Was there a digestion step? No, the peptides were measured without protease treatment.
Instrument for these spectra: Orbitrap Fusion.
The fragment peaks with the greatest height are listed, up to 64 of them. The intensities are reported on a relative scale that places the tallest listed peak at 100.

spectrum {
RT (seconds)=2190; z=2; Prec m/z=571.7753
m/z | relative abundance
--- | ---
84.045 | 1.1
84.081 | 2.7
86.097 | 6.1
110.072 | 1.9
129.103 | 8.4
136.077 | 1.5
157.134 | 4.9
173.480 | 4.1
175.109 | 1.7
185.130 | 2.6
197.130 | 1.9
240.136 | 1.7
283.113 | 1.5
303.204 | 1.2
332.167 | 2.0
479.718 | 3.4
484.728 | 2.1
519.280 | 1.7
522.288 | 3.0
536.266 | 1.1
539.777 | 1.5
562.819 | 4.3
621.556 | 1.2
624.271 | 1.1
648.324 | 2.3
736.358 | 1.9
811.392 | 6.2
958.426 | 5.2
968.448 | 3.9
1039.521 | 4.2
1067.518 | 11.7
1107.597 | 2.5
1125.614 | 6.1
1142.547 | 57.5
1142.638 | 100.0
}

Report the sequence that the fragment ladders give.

The precursor at m/z 571.7753, charge 2+, has a neutral mass of 1141.536 Da.

y ladder from the C-terminus, baseline water + proton = 19.018:
y ion 175.109: +156.091 = a gap that may be R, or G + V (this step gives no order)
y ion 303.204: +128.095 = K
y ion 519.280: +216.076 = a gap that may be C + L/I, or D + T, or E + S (this step gives no order)
y ion 648.324: +129.044 = E
y ion 811.392: +163.068 = Y
y ion 958.426: +147.034 = M(+15.99)
Last y ion to whole peptide (MH+): 184.12 = a gap that may be A + L/I (this step gives no order)

The b ions, taken from the N-terminus, build up from a proton (1.007):
b2 185.130: +184.123 = a gap that may be A + L/I (this step gives no order)
b3 332.167: +147.037 = M(+15.99)
b5 624.271: +292.104 = a gap that may be E + Y (this step gives no order)
b ion 968.448: +344.177 = a gap of unknown composition
b ion 1067.518: +99.070 = V
From the last b ion to the whole peptide (MH+ - H2O): 57.01 = G

Combined: [gap 184.123]M(+15.99)YE[gap 216.076]KVG. These steps give only the mass of each gap.

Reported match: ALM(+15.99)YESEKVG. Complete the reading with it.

184.123 = AL (calculated 184.121)
216.076 = SE (calculated 216.075)
The whole peptide comes to 1141.533 Da, against 1141.536 measured.

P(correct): 99%
Ion assignments:
  1142.55 precursor+
  1067.52 b9+
  811.39 y7+
  86.10 Imm-L/I
  958.43 y8+
  157.13 a2+
  1039.52 a9+
  968.45 b8+
  479.72 y8++
  84.08 Imm-K-NH3
  185.13 b2+
  648.32 y6+
  484.73 b8++
  332.17 b3+
  175.11 y2+
  519.28 y5+
  539.78 precursor-CH4SO++
  136.08 Imm-Y
  303.20 y3+
  624.27 b5+
  84.05 Imm-E-H2O
  536.27 y9++